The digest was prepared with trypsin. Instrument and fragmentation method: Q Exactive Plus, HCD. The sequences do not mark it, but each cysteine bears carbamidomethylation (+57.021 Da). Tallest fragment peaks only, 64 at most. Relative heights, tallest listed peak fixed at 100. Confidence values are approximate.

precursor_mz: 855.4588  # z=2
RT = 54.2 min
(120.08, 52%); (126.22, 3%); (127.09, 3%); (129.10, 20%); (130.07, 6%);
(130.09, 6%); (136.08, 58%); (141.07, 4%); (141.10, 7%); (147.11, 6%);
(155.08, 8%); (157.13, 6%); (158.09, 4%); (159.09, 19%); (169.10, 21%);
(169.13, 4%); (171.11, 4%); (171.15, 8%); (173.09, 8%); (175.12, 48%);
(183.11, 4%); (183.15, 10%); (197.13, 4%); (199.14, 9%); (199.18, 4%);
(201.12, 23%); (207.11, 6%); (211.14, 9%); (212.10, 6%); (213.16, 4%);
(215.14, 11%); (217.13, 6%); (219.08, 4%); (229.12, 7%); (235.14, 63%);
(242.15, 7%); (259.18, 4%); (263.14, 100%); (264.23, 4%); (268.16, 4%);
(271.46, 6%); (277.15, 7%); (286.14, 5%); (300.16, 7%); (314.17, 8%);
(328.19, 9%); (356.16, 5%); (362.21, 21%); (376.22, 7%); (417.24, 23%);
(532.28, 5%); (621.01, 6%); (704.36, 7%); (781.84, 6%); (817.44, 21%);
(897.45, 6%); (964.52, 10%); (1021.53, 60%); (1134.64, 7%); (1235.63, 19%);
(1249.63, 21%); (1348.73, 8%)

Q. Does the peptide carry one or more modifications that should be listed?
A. No, none to report.

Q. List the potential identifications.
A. VYVLDVGFLATDLER (firm, 99%)

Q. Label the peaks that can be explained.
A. 120.08 imm F, 136.08 imm Y, 155.08 internal AT-18, 158.09 y1-17, 173.09 internal AT, 175.12 y1, 201.12 internal LD-28, 213.16 internal VL, 229.12 internal LD, 235.14 a2, 263.14 b2, 328.19 internal VLD, 362.21 b3, 376.22 internal YVL, 417.24 y3, 532.28 y4, 704.36 y6, 817.44 y7, 964.52 y8, 1021.53 y9, 1235.63 y11, 1348.73 y12

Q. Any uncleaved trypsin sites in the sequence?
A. No, none.

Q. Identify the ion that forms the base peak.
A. Peak at m/z 263.14, assigned b2: the first 2 residues (VY), charge 1+.

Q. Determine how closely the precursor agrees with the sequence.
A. Using the theoretical m/z of 855.4591, one obtains an error of -0.3 ppm.